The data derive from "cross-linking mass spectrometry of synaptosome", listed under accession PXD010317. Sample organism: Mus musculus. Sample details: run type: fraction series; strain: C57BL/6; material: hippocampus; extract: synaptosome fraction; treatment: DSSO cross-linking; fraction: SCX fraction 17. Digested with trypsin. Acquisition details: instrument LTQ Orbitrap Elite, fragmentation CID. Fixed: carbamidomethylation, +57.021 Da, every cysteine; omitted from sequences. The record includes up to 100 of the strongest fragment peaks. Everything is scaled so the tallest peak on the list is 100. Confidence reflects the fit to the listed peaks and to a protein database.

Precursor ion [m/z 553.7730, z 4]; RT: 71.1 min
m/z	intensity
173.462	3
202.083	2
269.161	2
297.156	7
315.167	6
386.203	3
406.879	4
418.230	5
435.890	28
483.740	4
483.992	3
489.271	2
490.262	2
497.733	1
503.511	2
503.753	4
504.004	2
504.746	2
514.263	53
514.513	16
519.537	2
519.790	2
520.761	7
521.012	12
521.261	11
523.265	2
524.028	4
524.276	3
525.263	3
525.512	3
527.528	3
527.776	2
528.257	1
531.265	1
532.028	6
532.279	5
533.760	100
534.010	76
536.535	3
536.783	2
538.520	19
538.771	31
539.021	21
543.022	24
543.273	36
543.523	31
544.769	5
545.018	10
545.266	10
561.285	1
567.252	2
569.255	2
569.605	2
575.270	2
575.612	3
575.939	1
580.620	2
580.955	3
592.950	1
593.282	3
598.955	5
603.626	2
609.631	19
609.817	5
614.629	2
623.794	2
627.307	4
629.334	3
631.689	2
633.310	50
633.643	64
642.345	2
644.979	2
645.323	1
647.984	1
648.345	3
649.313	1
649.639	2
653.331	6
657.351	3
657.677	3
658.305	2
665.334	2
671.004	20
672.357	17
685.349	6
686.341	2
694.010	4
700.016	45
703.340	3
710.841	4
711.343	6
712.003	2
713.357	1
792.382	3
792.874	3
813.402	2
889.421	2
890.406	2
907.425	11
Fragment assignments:
418.230  y4
489.271  y5
713.357  y7
504.746  y10 2+
561.285  y11 2+
609.817  y12 2+
406.879  y12 3+
653.331  y13 2+
435.890  y13 3+
710.841  y14 2+
792.382  y15 2+
580.620  y16 3+
609.631  y17 3+
633.310  y18 3+
671.004  y19 3+
700.016  y20 3+
525.263  y20 4+
202.083  b2
315.167  b3
386.203  b4
629.334  b6
907.425  b8
497.733  b9 2+
598.955  b17 3+
297.156  b3-H2O
889.421  b8-H2O
890.406  b8-NH3
525.512  y20 4+ isotope
580.955  y16 3+ isotope
633.643  y18 3+ isotope
711.343  y14 2+ isotope
First choice: [Carbamyl]-ASLASRYDSPLHSASHAPSSK
Certainty: favoured, 65%
Lower-ranked matches: none of these (outside chance, 35%)
Observed mass: 2211.063 Da